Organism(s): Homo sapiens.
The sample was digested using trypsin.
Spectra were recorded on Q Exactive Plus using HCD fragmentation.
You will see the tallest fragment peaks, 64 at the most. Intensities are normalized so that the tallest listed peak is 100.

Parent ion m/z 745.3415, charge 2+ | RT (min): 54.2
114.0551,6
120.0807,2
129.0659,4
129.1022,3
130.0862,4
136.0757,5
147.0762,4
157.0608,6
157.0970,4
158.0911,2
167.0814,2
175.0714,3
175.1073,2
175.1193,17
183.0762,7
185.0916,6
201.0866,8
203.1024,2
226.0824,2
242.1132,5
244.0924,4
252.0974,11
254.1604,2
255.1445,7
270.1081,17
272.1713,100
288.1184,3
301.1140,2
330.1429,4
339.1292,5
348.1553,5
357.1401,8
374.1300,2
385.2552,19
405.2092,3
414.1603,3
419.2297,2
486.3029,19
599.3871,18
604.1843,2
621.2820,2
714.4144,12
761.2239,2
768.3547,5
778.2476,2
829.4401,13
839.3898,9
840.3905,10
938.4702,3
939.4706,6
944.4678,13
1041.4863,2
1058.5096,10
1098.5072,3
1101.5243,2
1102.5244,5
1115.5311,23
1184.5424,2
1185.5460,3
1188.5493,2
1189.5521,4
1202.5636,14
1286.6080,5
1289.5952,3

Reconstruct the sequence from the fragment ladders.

From precursor m/z 745.3415 and charge 2+, the neutral mass comes to 1488.668 Da.

y ions, from the C-terminus, starting at water plus a proton (19.018):
y1 175.1193: +156.1015 = R
y2 272.1713: +97.0520 = P
y3 385.2552: +113.0839 = L/I
y4 486.3029: +101.0477 = T
y5 599.3871: +113.0842 = L/I
y6 714.4144: +115.0273 = D
y7 829.4401: +115.0257 = D
y8 944.4678: +115.0277 = D
y9 1058.5096: +114.0418 = N
y10 1115.5311: +57.0215 = G
y11 1202.5636: +87.0325 = S
y12 1289.5952: +87.0316 = S
From the final y ion to the full peptide (MH+): 200.08 = a gap, perhaps A + E

b series, read from the N-terminus, beginning at a proton (1.007):
b1 114.0551: +113.0478 = A with the terminal +42.01
b2 201.0866: +87.0315 = S
b3 288.1184: +87.0318 = S

Record: peptide [Acetyl]-ASSSGNDDDLTIPR, matched; mass 1488.669 Da, calculated. Telling L from I takes more than these masses.

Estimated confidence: 99%
Fragment annotation:
- 175.1193: y1 +R
- 272.1713: y2 +P
- 385.2552: y3 +I
- 486.3029: y4 +T
- 599.3871: y5 +L
- 714.4144: y6 +D
- 829.4401: y7 +D
- 944.4678: y8 +D
- 1058.5096: y9 +N
- 1115.5311: y10 +G
- 1202.5636: y11 +S
- 1289.5952: y12 +S
- 114.0551: b1 +[Acetyl]-A
- 201.0866: b2 +S
- 288.1184: b3 +S
- 158.0911: y1-NH3
- 254.1604: y2-H2O
- 255.1445: y2-NH3
- 1041.4863: y9-NH3
- 1098.5072: y10-NH3
- 1184.5424: y11-H2O
- 1185.5460: y11-NH3
- 183.0762: b2-H2O
- 270.1081: b3-H2O
- 357.1401: b4-H2O
- 414.1603: b5-H2O
- 147.0762: int. SS-CO
- 157.0608: int. SS-H2O
- 175.0714: int. SS
- 374.1300: int. SGND